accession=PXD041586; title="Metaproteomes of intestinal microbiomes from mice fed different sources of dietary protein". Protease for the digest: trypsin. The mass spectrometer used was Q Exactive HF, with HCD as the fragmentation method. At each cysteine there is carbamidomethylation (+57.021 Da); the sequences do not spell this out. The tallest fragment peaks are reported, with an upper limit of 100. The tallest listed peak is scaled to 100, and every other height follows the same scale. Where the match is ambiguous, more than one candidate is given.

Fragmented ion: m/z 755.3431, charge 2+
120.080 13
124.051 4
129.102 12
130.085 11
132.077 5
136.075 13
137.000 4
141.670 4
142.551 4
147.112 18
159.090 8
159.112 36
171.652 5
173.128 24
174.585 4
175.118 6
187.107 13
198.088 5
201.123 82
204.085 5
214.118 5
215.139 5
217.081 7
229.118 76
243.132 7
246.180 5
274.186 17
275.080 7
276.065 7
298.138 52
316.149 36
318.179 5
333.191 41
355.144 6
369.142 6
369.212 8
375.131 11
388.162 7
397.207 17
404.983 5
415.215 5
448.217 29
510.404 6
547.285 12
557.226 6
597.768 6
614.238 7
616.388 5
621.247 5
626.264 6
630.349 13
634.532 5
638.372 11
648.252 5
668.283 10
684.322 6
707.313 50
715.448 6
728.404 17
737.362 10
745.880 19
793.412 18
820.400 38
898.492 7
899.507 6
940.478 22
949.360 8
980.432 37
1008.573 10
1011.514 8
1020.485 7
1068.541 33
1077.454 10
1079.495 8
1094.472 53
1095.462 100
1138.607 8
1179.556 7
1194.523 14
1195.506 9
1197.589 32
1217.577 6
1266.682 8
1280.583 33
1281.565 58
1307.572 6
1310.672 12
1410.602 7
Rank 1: VESVN[Deamidated]CICVDWK
Estimated confidence: 99%
Molecular formula: C64H100N16O22S2; Calculated monoisotopic mass: 1508.6640 Da; Precursor error: +5.1 ppm; Intensity explained: 56%; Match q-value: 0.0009; Order not fixed by the main ion series: none
Labelled peaks: 1095.462 [y8+] | 201.123 [a2+] | 229.118 [b2+] | 1281.565 [y10+] | 298.138 [b3-H2O+] | 707.313 [y5+] | 333.191 [y2+] | 820.400 [y6+] | 980.432 [y7+] | 316.149 [b3+] | 159.112 [internal SV-CO] | 448.217 [y3+] | 147.112 [y1+] | 397.207 [b4-H2O+] | 1194.523 [y9+] | 187.107 [internal SV] | 547.285 [y4+] | 129.102 [y1-H2O+] | 130.085 [y1-NH3+] | 375.131 [internal VN[Deamidated]C] | 1077.454 [y8-H2O+] | 159.090 [imm. W] | 276.065 [internal N[Deamidated]C] | 1410.602 [y11+] | 217.081 [internal ES] | 597.768 [y9++] | 415.215 [b4+]